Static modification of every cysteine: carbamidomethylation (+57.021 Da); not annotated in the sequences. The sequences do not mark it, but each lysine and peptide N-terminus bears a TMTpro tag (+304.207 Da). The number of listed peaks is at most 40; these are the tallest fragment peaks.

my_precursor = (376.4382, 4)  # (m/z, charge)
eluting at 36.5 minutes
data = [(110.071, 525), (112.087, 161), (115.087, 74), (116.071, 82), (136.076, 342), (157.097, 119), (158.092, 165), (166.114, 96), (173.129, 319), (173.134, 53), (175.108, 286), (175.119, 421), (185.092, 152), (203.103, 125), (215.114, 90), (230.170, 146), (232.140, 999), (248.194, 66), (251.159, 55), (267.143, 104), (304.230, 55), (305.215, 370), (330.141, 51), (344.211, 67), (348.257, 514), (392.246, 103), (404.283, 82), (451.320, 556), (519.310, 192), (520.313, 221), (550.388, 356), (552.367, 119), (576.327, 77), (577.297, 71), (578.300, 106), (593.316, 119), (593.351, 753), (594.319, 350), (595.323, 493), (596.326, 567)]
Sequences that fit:
  SHYYDSDRR, 0.98
Modified residues: only the fixed ones
Formula: C58[13C]7H96N18[15N]2O21
Calculated monoisotopic mass: 1501.7234 Da
Error: +0.2 ppm
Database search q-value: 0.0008
Source protein: Histone-lysine N-methyltransferase SETD2 (SETD2, Q9BYW2)
Position in protein: 425-433
Species: Homo sapiens
Neutral mass: 1501.724 Da
Order not shown by the fragments: H2-D5, S6-D7
Fragment annotation:
mz,ion
110.071,imm. H
112.087,imm. R-NH3
136.076,imm. Y
158.092,y_1-NH3
166.114,y_2++
175.119,y_1
215.114,y_3-NH3++
267.143,y_4++
305.215,tag ion
392.246,b_1

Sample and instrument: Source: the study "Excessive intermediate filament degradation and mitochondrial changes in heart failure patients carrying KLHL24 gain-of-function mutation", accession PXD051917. Sample source (organism): Homo sapiens. Proteins were subjected to digestion with trypsin. Instrument: Orbitrap Exploris 480; fragmentation: HCD.